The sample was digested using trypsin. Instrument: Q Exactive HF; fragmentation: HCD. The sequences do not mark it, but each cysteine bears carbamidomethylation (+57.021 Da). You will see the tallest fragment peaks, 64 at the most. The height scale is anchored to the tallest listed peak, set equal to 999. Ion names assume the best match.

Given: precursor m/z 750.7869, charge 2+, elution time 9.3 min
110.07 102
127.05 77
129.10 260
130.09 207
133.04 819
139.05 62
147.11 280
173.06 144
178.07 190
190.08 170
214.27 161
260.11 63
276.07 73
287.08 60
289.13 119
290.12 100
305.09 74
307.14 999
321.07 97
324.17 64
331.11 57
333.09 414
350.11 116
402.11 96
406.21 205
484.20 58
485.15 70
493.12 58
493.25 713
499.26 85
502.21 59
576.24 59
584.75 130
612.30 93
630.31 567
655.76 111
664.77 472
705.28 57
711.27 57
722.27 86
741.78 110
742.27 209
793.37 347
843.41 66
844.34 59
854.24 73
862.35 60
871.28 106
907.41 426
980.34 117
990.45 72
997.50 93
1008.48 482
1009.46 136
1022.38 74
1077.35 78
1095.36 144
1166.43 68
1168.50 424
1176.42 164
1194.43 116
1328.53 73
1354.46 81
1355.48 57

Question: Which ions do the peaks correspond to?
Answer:
  147.11 y1 +K
  307.14 y2 +C
  406.21 y3 +V
  493.25 y4 +S
  630.31 y5 +H
  793.37 y6 +Y
  907.41 y7 +N
  1168.50 y9 +CT
  584.75 y9++
  1328.53 y10 +C
  664.77 y10++
  722.27 y11++ +D
  173.06 b2 +GD
  333.09 b3 +C
  493.12 b4 +C
  871.28 b7 +TNY
  1095.36 b9 +HS
  1194.43 b10 +V
  1354.46 b11 +C
  129.10 y1-H2O
  130.09 y1-NH3
  289.13 y2-H2O
  290.12 y2-NH3
  612.30 y5-H2O
  990.45 y8-H2O
  576.24 y9-NH3++
  655.76 y10-H2O++
  854.24 b7-NH3
  1077.35 b9-H2O
  1176.42 b10-H2O
  305.09 a3
  741.78 parent-H2O++
  742.27 parent-NH3++
  260.11 internal VC
  276.07 internal DC
  321.07 internal CC
  324.17 internal HSV
  484.20 internal HSVC
  110.07 Imm-H
  133.04 Imm-C(cam)

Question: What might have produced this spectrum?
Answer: GDCCTNYHSVCK, 99%

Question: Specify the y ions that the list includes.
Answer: y1, y2, y3, y4, y5, y6, y7, y9, y10 and y11.